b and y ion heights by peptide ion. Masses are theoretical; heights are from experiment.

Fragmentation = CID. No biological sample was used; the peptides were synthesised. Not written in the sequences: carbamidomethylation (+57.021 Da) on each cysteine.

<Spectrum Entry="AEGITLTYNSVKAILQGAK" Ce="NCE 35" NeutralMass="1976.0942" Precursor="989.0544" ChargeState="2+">
<mass_to_charge>371.193 403.230 464.303 472.240 516.314 564.840 585.324 629.398 639.340 646.372 674.859 686.372 696.896 700.435 731.401 753.438 787.943 803.962 828.530 849.435 851.972 860.504 880.483 889.015 916.002 927.599 953.536 963.478 1014.631 1050.510 1128.674 1149.579 1277.674 1291.737 1348.711 1392.785 1461.795 1505.869 1574.879 1606.916 1702.937 1759.959 1830.996</mass_to_charge>
<h>4.0 8.0 1.0 5.0 32.0 1.0 9.0 19.0 2.0 4.0 2.0 4.0 10.0 47.0 3.0 27.0 3.0 60.0 42.0 7.0 7.0 6.0 13.0 76.0 4.0 21.0 6.0 10.0 35.0 4.0 68.0 7.0 4.0 76.0 17.0 100.0 32.0 27.0 12.0 31.0 10.0 1.0 4.0</h>
<annotation>"b4" "y4" "y9²⁺" "b5" "y5" "y11²⁺" "b6" "y6" "b12²⁺" "y12²⁺" "b13²⁺" "b7" "y13²⁺" "y7" "b14²⁺" "y14²⁺" "b15²⁺" "y15²⁺" "y8" "b8" "b16²⁺" "y16²⁺" "b17²⁺" "y17²⁺" "b18²⁺" "y9" "y18²⁺" "b9" "y10" "b10" "y11" "b11" "b12" "y12" "b13" "y13" "b14" "y14" "b15" "y15" "b16" "b17" "b18"</annotation>
</Spectrum>

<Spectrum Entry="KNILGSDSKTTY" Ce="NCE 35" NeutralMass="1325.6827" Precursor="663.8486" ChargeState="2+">
<mass_to_charge>243.145 283.129 356.229 384.177 408.217 469.313 472.264 486.238 512.271 522.788 526.335 542.780 573.312 599.304 599.801 613.367 714.330 728.394 801.362 815.426 858.384 943.521 971.468 1044.568 1084.552 1145.616 1198.595</mass_to_charge>
<h>10.0 18.0 26.0 7.0 1.0 43.0 3.0 3.0 8.0 33.0 12.0 3.0 62.0 61.0 19.0 15.0 12.0 75.0 16.0 19.0 96.0 100.0 62.0 20.0 27.0 3.0 44.0</h>
<annotation>"b2" "y2" "b3" "y3" "b8²⁺" "b4" "b9²⁺" "y9²⁺" "y4" "b10²⁺" "b5" "y10²⁺" "b11²⁺" "y5" "y11²⁺" "b6" "y6" "b7" "y7" "b8" "y8" "b9" "y9" "b10" "y10" "b11" "y11"</annotation>
</Spectrum>

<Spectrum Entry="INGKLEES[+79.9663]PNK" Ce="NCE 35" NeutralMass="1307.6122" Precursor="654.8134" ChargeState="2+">
<mass_to_charge>228.134 261.156 285.156 358.208 392.150 413.251 512.739 524.739 525.207 526.335 541.250 598.271 783.292 784.420 896.376 951.418 1024.471 1048.471 1081.493 1162.514 1195.535</mass_to_charge>
<h>11.0 6.0 4.0 38.0 2.0 7.0 6.0 6.0 50.0 29.0 38.0 100.0 11.0 57.0 53.0 5.0 5.0 3.0 24.0 7.0 3.0</h>
<annotation>"b2" "y2" "b3" "y3" "y6²⁺" "b4" "y8²⁺" "b9²⁺" "y4" "b5" "y9²⁺" "y10²⁺" "y6" "b7" "y7" "b8" "y8" "b9" "y9" "b10" "y10"</annotation>
</Spectrum>

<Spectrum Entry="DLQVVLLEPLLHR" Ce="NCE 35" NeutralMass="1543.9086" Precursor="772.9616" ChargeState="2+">
<mass_to_charge>229.118 312.178 357.177 425.262 439.266 456.245 495.808 538.346 545.343 555.314 594.877 635.399 658.906 668.398 685.906 715.448 764.441 781.482 877.525 910.524 990.609 1007.577 1089.678 1120.661 1188.746 1233.745 1370.804</mass_to_charge>
<h>2.4 7.3 25.6 7.3 4.9 32.9 3.7 9.8 8.5 35.4 11.0 100.0 25.6 46.3 7.3 26.8 54.9 11.0 87.8 28.1 98.8 2.4 58.5 2.4 14.6 2.4 9.8</h>
<annotation>"b2" "y2" "b3" "y3" "y7²⁺" "b4" "y8²⁺" "y4" "y9²⁺" "b5" "y10²⁺" "y5" "y11²⁺" "b6" "b12²⁺" "y12²⁺" "y6" "b7" "y7" "b8" "y8" "b9" "y9" "b10" "y10" "b11" "b12"</annotation>
</Spectrum>

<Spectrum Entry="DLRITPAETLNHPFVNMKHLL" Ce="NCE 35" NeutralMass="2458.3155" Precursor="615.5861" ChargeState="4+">
<mass_to_charge>229.118 245.186 252.479 300.179 334.525 348.706 378.215 382.245 384.224 385.219 412.562 427.749 448.745 450.576 454.577 486.928 488.271 498.303 499.269 501.284 510.340 521.954 535.951 549.810 555.811 564.968 568.974 599.351 606.988 618.340 620.998 641.380 650.668 654.680 675.361 681.362 692.375 693.367 696.404 729.889 731.903 739.053 744.409 755.423 767.441 776.748 782.103 782.427 803.423 846.948 852.957 854.492 882.467 896.484 909.979 930.993 975.499 981.517 997.531 1001.560 1039.546 1098.613</mass_to_charge>
<h>11.1 11.1 6.7 8.9 4.4 17.8 4.4 13.3 15.6 8.9 4.4 4.4 17.8 4.4 2.2 6.7 11.1 13.3 31.1 8.9 11.1 68.9 13.3 77.8 13.3 8.9 8.9 80.0 35.5 2.2 8.9 11.1 4.4 6.7 77.8 20.0 17.8 6.7 6.7 4.4 57.8 26.7 33.3 20.0 40.0 100.0 17.8 68.9 24.4 71.1 11.1 8.9 22.2 31.1 11.1 13.3 4.4 2.2 13.3 8.9 8.9 15.6</h>
<annotation>"b2" "y2" "y6³⁺" "b5²⁺" "y8³⁺" "b6²⁺" "y6²⁺" "y3" "b7²⁺" "b3" "y10³⁺" "y7²⁺" "b8²⁺" "y11³⁺" "b12³⁺" "b13³⁺" "y12³⁺" "b4" "b9²⁺" "y8²⁺" "y4" "y13³⁺" "b14³⁺" "y9²⁺" "b10²⁺" "y14³⁺" "b15³⁺" "b5" "b16³⁺" "y10²⁺" "y16³⁺" "y5" "b17³⁺" "y17³⁺" "y11²⁺" "b12²⁺" "y18³⁺" "b18³⁺" "b6" "b13²⁺" "y12²⁺" "b19³⁺" "y19³⁺" "y6" "b7" "b20³⁺" "y20³⁺" "y13²⁺" "b14²⁺" "y14²⁺" "b15²⁺" "y7" "y15²⁺" "b8" "b16²⁺" "y16²⁺" "b17²⁺" "y17²⁺" "b9" "y8" "b18²⁺" "y9"</annotation>
</Spectrum>

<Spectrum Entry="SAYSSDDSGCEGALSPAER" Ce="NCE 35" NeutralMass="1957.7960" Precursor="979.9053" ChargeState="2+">
<mass_to_charge>409.172 472.251 559.283 611.231 672.367 726.258 743.405 775.823 800.426 813.290 819.339 870.311 900.871 929.469 936.389 1030.342 1089.499 1146.521 1159.384 1216.406 1233.553 1287.443 1348.580 1400.527 1463.607 1487.559 1550.639 1637.671 1655.649 1784.692</mass_to_charge>
<h>2.0 78.0 100.0 2.0 33.0 4.0 10.0 2.0 23.0 4.0 16.0 3.0 30.0 14.0 1.0 5.0 8.0 18.0 10.0 6.0 17.0 16.0 8.0 50.0 6.0 43.0 6.0 3.0 1.0 5.0</h>
<annotation>"b4" "y4" "y5" "b6" "y6" "b7" "y7" "y15²⁺" "y8" "b8" "y16²⁺" "b9" "y17²⁺" "y9" "y18²⁺" "b10" "y10" "y11" "b11" "b12" "y12" "b13" "y13" "b14" "y14" "b15" "y15" "y16" "b17" "b18"</annotation>
</Spectrum>

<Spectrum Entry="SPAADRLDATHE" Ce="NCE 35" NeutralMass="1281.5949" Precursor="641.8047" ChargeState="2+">
<mass_to_charge>256.129 285.119 327.166 343.161 386.167 413.706 421.212 442.193 457.204 478.725 499.749 514.244 549.762 568.278 572.231 598.294 685.315 711.378 826.405 841.416 897.442 956.443 998.490 1027.480 1098.517 1135.549</mass_to_charge>
<h>5.0 31.0 3.0 1.0 11.0 2.0 5.0 13.0 32.0 4.0 4.0 4.0 21.0 100.0 8.0 31.0 5.0 8.0 68.0 19.0 32.0 9.0 81.0 13.0 7.0 2.0</h>
<annotation>"b3" "y2" "b4" "y6²⁺" "y3" "b8²⁺" "y7²⁺" "b5" "y4" "y8²⁺" "b10²⁺" "y9²⁺" "y10²⁺" "b11²⁺" "y5" "b6" "y6" "b7" "b8" "y7" "b9" "y8" "b10" "y9" "y10" "b11"</annotation>
</Spectrum>

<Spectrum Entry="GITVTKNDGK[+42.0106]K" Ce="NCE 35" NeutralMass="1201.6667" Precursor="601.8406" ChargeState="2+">
<mass_to_charge>272.160 302.158 317.218 357.711 366.206 371.229 374.240 416.730 466.264 472.277 489.267 516.788 528.788 573.330 714.414 731.405 829.441 832.452 886.463 931.521 1032.568 1056.568</mass_to_charge>
<h>16.0 2.0 4.0 2.0 2.0 4.0 44.0 8.0 28.0 10.0 10.0 100.0 2.0 12.0 5.0 32.0 50.0 76.0 8.0 17.0 18.0 17.0</h>
<annotation>"b3" "y5²⁺" "y2" "b7²⁺" "y6²⁺" "b4" "y3" "y7²⁺" "y8²⁺" "b5" "y4" "y9²⁺" "b10²⁺" "y10²⁺" "b7" "y6" "b8" "y7" "b9" "y8" "y9" "b10"</annotation>
</Spectrum>

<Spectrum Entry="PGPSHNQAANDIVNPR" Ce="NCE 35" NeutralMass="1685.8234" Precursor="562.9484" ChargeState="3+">
<mass_to_charge>243.145 272.172 295.638 299.687 339.166 357.201 359.667 386.215 395.186 414.222 430.704 449.741 476.225 485.283 487.726 545.239 549.289 590.268 598.367 601.781 606.310 651.315 674.839 708.337 713.394 718.327 756.863 766.882 789.364 795.393 827.437 860.401 898.474 969.511 1089.471</mass_to_charge>
<h>2.0 7.0 3.0 1.0 2.0 1.0 12.0 34.0 20.0 3.0 17.0 2.0 9.0 69.0 16.0 100.0 4.0 3.0 27.0 17.0 2.0 10.0 4.0 8.0 20.0 6.0 1.0 13.0 5.0 9.0 23.0 7.0 10.0 3.0 2.0</h>
<annotation>"y4²⁺" "y2" "b6²⁺" "y5²⁺" "b4" "y6²⁺" "b7²⁺" "y3" "b8²⁺" "y7²⁺" "b9²⁺" "y8²⁺" "b5" "y4" "b10²⁺" "b11²⁺" "y10²⁺" "b6" "y5" "b12²⁺" "y11²⁺" "b13²⁺" "y12²⁺" "b14²⁺" "y6" "b7" "b15²⁺" "y14²⁺" "b8" "y15²⁺" "y7" "b9" "y8" "y9" "b11"</annotation>
</Spectrum>

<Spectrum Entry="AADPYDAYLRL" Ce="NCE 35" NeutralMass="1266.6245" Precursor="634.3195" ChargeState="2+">
<mass_to_charge>258.108 288.203 355.161 375.711 401.287 457.243 505.769 518.225 563.282 564.350 568.772 598.801 704.289 750.414 867.352 913.478 980.436 1010.531 1125.557</mass_to_charge>
<h>10.0 9.0 1.0 6.0 9.0 2.0 100.0 6.0 73.0 16.0 36.0 5.0 9.0 15.0 8.0 6.0 9.0 45.0 11.0</h>
<annotation>"b3" "y2" "b4" "y6²⁺" "y3" "y7²⁺" "y8²⁺" "b5" "y9²⁺" "y4" "b10²⁺" "y10²⁺" "b7" "y6" "b8" "y7" "b9" "y8" "y9"</annotation>
</Spectrum>